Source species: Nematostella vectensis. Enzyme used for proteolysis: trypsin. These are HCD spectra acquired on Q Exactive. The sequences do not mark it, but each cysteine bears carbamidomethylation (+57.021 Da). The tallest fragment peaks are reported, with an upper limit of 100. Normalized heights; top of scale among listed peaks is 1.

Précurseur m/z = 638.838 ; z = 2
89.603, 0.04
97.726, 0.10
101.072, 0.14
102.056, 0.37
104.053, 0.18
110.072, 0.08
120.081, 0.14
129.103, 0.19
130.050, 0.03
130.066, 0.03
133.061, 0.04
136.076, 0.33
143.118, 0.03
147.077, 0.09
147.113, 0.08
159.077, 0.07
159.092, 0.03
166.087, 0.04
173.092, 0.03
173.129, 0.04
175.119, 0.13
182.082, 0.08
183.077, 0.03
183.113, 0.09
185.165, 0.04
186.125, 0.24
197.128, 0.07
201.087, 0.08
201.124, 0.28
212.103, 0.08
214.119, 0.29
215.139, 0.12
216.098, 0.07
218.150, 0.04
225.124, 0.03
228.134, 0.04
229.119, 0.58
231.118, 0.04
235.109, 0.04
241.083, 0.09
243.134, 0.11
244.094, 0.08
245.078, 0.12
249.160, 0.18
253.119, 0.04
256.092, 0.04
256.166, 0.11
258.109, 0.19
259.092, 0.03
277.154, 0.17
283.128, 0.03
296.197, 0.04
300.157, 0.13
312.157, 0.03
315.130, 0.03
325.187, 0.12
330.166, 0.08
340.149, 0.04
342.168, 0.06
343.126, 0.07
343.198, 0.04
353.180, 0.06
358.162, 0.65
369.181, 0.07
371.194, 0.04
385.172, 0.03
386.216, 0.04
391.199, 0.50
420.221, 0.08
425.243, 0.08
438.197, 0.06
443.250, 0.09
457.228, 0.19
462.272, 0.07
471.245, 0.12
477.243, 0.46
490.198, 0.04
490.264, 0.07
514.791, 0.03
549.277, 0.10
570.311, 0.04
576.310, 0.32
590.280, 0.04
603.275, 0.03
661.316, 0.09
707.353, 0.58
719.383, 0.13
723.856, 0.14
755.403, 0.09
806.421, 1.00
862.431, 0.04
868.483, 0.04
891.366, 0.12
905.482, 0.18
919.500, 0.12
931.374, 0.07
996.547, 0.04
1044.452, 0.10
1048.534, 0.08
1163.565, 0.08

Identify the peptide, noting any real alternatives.
1) IDEIVMVGGSTR - 99%

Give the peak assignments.
- y1, 175.12
- y4, 420.22
- y5, 477.24
- y6, 576.31
- y7, 707.35
- y8, 806.42
- y9, 919.50
- y11, 1163.57
- b2, 229.12
- b3, 358.16
- b4, 471.25
- b5, 570.31
- b3-H2O, 340.15
- a2, 201.12
- a3, 330.17
- a4, 443.25
- internal VGG, 214.12
- internal DEIV, 457.23
- imm E, 102.06
- imm M, 104.05

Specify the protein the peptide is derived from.
Heat shock protein 70 (NEMVEDRAFT_v1g195315, A7T144), residues 332 to 343.